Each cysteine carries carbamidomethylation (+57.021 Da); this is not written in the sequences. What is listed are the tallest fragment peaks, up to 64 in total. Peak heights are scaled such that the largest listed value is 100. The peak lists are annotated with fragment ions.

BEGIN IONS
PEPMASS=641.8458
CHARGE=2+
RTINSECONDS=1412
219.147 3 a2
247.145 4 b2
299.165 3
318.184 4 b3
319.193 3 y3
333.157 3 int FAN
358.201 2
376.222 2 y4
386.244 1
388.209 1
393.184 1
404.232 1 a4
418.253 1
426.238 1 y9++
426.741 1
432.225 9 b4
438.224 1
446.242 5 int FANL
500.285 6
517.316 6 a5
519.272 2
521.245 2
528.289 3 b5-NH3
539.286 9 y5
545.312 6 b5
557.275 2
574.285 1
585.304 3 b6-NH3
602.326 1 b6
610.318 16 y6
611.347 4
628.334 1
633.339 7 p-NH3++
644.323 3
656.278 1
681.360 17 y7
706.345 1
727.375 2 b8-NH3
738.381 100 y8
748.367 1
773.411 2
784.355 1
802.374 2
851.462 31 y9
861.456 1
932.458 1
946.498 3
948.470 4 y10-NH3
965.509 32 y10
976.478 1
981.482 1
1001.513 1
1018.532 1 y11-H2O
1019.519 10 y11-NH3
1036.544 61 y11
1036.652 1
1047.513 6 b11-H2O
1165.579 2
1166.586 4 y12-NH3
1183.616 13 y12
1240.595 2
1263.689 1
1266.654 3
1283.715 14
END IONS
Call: VFANLGAAYGTAK
Match probability: 99%
Next best: -
Elemental formula: C59H91N15O17 | Monoisotopic mass: 1281.6717 Da | Mass error: +4.1 ppm | Bond coverage: 10 of 12 | Order not fixed by the main ion series: T11-K13

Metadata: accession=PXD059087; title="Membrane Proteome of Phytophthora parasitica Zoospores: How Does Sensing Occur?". The sample was obtained from Phytophthora nicotianae. Recorded for this sample: material: zoospore flagella membrane fraction; time: zoospore stage; medium: V8 liquid medium, then 2% water agar for 7 days, zoospores released in water; extract: membrane-enriched (Mem-PER), SDS-PAGE gel band in-gel tryptic digest. Peptides were produced with trypsin as the protease. Mass spectrometer: timsTOF Pro.